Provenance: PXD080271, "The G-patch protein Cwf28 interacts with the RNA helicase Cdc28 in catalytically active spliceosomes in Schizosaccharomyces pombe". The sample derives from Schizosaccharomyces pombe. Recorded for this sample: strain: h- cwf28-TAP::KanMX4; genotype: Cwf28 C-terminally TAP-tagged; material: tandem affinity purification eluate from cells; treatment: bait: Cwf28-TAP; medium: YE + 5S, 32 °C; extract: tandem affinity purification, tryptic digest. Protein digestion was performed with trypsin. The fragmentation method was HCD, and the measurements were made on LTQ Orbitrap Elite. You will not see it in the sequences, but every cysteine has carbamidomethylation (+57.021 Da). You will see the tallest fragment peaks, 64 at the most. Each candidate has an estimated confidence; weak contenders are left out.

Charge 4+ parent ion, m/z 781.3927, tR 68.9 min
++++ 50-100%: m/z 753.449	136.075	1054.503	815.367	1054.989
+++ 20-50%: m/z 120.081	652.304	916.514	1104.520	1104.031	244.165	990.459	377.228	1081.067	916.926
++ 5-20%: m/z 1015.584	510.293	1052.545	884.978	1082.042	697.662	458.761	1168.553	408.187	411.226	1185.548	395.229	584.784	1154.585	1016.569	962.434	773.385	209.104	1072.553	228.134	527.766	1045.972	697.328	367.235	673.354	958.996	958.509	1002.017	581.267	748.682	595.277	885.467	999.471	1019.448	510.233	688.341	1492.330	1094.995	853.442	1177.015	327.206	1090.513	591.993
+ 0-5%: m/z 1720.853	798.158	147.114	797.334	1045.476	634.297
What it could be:
* HASIDGAYFGTSFPHMLFQVYPELAVPK [very high, 99%]
Elemental formula: C148H212N34O39S
Share of listed intensity explained: 75%
Bonds covered: 16 of 27
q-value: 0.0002
Protein match: Casein kinase II subunit beta (ckb1, P40232)
Organism: Schizosaccharomyces pombe
Neutral mass: 3121.542 Da
Peak annotations: 147.114 = y1 | 244.165 = y2 | 753.449 = y7 | 377.228 = y7++ | 916.514 = y8 | 458.761 = y8++ | 1015.584 = y9 | 884.978 = y15++ | 958.509 = y16++ | 1002.017 = y17++ | 1052.545 = y18++ | 1081.067 = y19++ | 1154.585 = y20++ | 209.104 = b2 | 581.267 = b6 | 652.304 = b7 | 815.367 = b8 | 408.187 = b8++ | 962.434 = b9 | 1019.448 = b10 | 510.233 = b10++ | 916.926 = b17++ | 990.459 = b18++ | 1054.503 = b19++ | 1104.031 = b20++ | 1185.548 = b21++ | 1072.553 = y19-NH3++ | 634.297 = b7-H2O | 1045.476 = b19-H2O++ | 1045.972 = b19-NH3++ | 228.134 = internal-QV | 411.226 = internal-PELA | 510.293 = internal-PELAV | 120.081 = imm F | 136.075 = imm Y